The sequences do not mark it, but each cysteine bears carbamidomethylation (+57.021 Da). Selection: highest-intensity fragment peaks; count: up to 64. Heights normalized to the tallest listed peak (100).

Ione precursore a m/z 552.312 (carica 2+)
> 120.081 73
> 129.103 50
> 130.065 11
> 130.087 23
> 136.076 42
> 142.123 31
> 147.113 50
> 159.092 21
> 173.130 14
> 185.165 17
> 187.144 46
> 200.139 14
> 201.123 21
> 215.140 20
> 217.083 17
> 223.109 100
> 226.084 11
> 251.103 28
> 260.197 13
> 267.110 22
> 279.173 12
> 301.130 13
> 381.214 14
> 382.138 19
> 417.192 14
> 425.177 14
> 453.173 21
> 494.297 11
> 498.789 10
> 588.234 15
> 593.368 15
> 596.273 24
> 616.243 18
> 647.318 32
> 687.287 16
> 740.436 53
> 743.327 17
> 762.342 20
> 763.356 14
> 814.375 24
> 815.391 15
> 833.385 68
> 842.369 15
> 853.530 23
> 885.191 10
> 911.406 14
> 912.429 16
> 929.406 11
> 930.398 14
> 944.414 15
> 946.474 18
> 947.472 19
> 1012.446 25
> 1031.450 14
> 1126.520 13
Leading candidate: SYIFVSFLK (0.99)
Modifications: none
Elemental formula: C56H82N10O13
Monoisotopic mass: 1102.6063 Da
Matched intensity: 37%
Cleavages seen: 6 of 8
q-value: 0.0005
Observed mass: 1102.609 Da
Stretches of unproven order: S1-Y2, S6-F7
Interpreted peaks:
120.081 immonium F
129.103 y1-H2O
130.087 y1-NH3
136.076 immonium Y
147.113 y1
223.109 a2
251.103 b2
260.197 y2
494.297 y4
593.368 y5
740.436 y6
853.530 y7
Probably mixed in: ITDLEHFAESLIADEHYAK [z=4] - b2 215.140, y3 381.214, y5 647.318, y6 762.342, y7 833.385

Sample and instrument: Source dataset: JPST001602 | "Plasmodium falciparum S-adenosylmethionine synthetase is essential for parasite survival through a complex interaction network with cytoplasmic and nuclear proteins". Sample conditions: organism: Plasmodium falciparum; strain: NF54; extract: streptavidin pull-down of biotinylated proteins; method: nanoLC-MS/MS Orbitrap Exploris 480 DDA positive mode. The proteins had been digested by trypsin. Fragmentation method: HCD.